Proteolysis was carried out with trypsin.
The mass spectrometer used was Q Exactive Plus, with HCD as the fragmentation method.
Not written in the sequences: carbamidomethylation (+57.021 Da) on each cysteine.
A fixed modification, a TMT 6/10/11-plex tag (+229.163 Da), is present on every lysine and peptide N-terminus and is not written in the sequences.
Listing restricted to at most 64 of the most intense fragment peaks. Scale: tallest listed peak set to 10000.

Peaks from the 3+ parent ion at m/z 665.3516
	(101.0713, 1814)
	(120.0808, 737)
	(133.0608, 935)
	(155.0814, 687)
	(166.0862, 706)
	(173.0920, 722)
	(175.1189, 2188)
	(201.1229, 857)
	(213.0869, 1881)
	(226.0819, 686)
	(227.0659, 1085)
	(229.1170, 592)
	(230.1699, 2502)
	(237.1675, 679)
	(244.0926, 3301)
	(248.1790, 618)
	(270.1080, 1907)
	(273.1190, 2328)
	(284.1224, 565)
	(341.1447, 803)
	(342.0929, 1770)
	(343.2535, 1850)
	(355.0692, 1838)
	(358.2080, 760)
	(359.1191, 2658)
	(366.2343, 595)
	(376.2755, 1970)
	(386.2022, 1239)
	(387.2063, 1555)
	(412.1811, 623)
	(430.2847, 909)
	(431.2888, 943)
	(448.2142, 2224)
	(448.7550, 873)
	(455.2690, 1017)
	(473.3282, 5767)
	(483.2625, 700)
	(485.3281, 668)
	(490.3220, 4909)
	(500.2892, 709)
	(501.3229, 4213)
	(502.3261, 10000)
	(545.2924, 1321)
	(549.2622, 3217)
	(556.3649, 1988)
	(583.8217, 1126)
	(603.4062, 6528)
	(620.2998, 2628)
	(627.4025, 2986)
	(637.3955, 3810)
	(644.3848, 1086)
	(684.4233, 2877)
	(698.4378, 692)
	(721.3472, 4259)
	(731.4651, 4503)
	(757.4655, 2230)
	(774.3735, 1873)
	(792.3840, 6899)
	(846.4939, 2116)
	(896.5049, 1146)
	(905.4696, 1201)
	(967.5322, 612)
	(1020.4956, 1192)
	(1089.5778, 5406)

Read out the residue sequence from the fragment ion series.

Precursor at m/z 665.3516 and 3+, hence neutral mass 1993.033 Da.

The y ions, taken from the C-terminus, build up from water plus a proton (19.018):
y1 175.1189: +156.1011 = R
y(n) 448.2142: +273.0953 = possibly C(+57.02) + L/I, or S + W (order not shown)
y(n) 549.2622: +101.0480 = T
y(n) 620.2998: +71.0376 = A
y(n) 721.3472: +101.0474 = T
y(n) 792.3840: +71.0368 = A
y(n) 905.4696: +113.0856 = L/I
y(n) 1020.4956: +115.0260 = D
Delta (MH+ - last y): 973.54 = an unresolved gap

In the b series, reading runs from the N-terminus and begins at a proton (1.007):
b1 343.2535: +342.2462 = L/I with the terminal +229.16
b2 490.3220: +147.0685 = F
b3 603.4062: +113.0842 = L/I
b4 731.4651: +128.0589 = Q
b5 846.4939: +115.0288 = D
b7 1089.5778: +243.0839 = possibly D + Q, or E + N, or G + W (order not shown)

The complement of y 1020.4956 lies 128.06 from b 846.4939: Q

Putting the steps together: LFLQDQDLATAT[273.0953 Da]R. This is not a full sequence. Each L may be isoleucine.

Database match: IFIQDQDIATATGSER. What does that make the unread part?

Gap 273.0953 -> GSE (273.096)
Peptide mass: 1993.032 Da (calculated).

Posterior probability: 99%
Fragment annotation: imm. Q at 101.0713, imm. F at 120.0808, y1 at 175.1189, cleaved tag at 230.1699, b1 at 343.2535, internal-DQD at 359.1191, y4 at 448.2142, b2 at 490.3220, y5 at 549.2622, b3 at 603.4062, y6 at 620.2998, y7 at 721.3472, b4 at 731.4651, y8-H2O at 774.3735, y8 at 792.3840, b5 at 846.4939, y9 at 905.4696, y10 at 1020.4956, b7 at 1089.5778